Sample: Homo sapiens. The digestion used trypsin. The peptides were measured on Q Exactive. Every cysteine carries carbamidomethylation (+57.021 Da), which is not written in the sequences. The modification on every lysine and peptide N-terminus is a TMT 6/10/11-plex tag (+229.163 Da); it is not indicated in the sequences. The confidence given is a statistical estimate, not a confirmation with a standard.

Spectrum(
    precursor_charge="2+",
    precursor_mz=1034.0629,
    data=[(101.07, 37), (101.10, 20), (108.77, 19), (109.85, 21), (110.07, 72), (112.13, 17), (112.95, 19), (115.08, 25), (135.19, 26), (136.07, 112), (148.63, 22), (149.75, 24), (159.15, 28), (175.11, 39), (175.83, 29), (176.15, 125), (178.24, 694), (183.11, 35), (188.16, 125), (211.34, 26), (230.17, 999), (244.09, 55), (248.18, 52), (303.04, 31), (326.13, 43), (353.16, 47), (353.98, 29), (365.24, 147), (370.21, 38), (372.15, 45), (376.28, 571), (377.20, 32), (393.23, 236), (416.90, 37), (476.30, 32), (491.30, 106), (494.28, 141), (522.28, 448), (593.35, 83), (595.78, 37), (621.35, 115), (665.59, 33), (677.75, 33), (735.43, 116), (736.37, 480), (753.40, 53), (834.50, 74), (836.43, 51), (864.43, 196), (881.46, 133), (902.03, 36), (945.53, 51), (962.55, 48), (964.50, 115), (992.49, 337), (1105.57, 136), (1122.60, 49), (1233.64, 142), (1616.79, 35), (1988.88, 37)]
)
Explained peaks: 376.28 -> y1 +K, 491.30 -> y2 +D, 735.43 -> y4 +LM, 834.50 -> y5 +V, 962.55 -> y6 +Q, 393.23 -> b1 +Y, 522.28 -> b2 +E, 621.35 -> b3 +V, 736.37 -> b4 +D, 864.43 -> b5 +Q, 992.49 -> b6 +Q, 1105.57 -> b7 +I, 1233.64 -> b8 +Q, 945.53 -> y6-17, 365.24 -> a1, 494.28 -> a2, 593.35 -> a3, 836.43 -> a5, 964.50 -> a6, 244.09 -> internal-DQ, 370.21 -> internal-QQI, 372.15 -> internal-DQQ, 230.17 -> cleaved tag
Sequence: YEVDQQIQVLMDK 99%
Mods: only the fixed ones
Formula: C86[13C]8H153N19[15N]2O28S
Precursor error: -0.5 ppm
Matched intensity: 68%
Backbone bonds with an ion: 11 of 12
Order not shown by the fragments: L10-M11